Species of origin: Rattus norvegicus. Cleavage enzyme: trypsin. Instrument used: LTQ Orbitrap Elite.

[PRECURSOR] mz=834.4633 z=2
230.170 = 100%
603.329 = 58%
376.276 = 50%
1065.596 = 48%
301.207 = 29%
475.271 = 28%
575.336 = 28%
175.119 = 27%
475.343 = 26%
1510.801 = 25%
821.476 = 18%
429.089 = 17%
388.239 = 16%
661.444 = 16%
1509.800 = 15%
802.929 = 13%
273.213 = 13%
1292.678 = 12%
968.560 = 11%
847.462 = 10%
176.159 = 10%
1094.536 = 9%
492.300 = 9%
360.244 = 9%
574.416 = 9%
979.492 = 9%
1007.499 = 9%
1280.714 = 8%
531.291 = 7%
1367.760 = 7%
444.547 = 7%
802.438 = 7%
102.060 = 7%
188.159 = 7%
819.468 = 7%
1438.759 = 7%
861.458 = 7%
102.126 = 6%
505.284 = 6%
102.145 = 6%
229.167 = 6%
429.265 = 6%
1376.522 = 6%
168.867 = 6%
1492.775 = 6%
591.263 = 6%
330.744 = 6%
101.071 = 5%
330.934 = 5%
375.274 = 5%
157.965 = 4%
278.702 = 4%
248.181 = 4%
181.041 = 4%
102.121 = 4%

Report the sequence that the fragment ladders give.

Converting the precursor at m/z 834.4633 (2+) to neutral mass gives 1666.912 Da.

Reading the y ions from the C-terminus, with water plus a proton (19.018) as the start:
y1 376.276: +357.258 = K(+229.16)
y2 475.343: +99.067 = V
y3 574.416: +99.073 = V
y4 661.444: +87.028 = S
y5 821.476: +160.032 = C(+57.02)
y7 1065.596: +244.120 = a mass that would fit F + P, or L/I + M
Last y ion to whole peptide (MH+): 602.32 = a gap of unknown composition

b ladder as read from the N-terminus, with a proton (1.007) as the base:
b1 301.207: +300.200 = A with the terminal +229.16
b2 388.239: +87.032 = S
b3 475.271: +87.032 = S
b4 603.329: +128.058 = Q

That gives [TMT6plex]-ASSQ<244.120>C[Carbamidomethyl]SVVK[TMT6plex]; these steps do not settle the rest.

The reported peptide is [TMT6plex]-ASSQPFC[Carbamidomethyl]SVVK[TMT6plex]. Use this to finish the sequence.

244.120 = PF (calculated 244.121)
Peptide mass: 1666.912 Da (calculated).

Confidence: 99%
Ion assignments:
| m/z | ion |
|---|---|
| 230.170 | whole tag |
| 603.329 | b4 |
| 376.276 | y1 |
| 1065.596 | y7 |
| 301.207 | b1 |
| 475.271 | b3 |
| 575.336 | a4 |
| 475.343 | y2 |
| 821.476 | y5 |
| 388.239 | b2 |
| 661.444 | y4 |
| 273.213 | a1 |
| 360.244 | a2 |
| 574.416 | y3 |
| 591.263 | int PFC[Carbamidomethyl]SV |
| 101.071 | Q immonium |